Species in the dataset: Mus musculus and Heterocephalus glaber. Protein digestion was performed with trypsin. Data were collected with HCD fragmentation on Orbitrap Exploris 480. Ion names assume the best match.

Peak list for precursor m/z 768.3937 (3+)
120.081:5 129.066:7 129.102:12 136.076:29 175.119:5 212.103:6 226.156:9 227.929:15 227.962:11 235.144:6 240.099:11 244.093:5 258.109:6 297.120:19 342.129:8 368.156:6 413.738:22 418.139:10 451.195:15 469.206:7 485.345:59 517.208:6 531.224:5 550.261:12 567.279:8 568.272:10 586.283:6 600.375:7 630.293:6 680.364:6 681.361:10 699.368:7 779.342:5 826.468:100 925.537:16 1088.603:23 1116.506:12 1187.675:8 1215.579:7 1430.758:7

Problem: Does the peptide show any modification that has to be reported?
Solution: Yes. What should be reported: propionamide on C8.

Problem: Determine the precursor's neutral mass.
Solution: That works out to 2302.159 Da: (m/z − 1.00728) × 3.

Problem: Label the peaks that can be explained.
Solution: 129.066 internal GA, 129.102 y1-H2O, 136.076 immonium Y, 226.156 internal PK, 240.099 b2-H2O, 244.093 internal GGE, 258.109 b2, 297.120 b3-H2O, 342.129 internal PED, 368.156 b4-H2O, 413.738 y7++, 418.139 internal C[Propionamide]GGE, 469.206 b5-H2O, 485.345 y4, 567.279 internal PEDPK, 568.272 b6-H2O, 586.283 b6, 600.375 y5, 680.364 internal PEDPKL, 681.361 b7-H2O, 699.368 b7, 826.468 y7, 925.537 y8, 1088.603 y9, 1116.506 b11, 1187.675 y10, 1215.579 b12, 1430.758 y13

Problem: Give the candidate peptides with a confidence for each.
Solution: {"EQGATVLC[Propionamide]GGEVYVPEDPKLK": "highly likely"}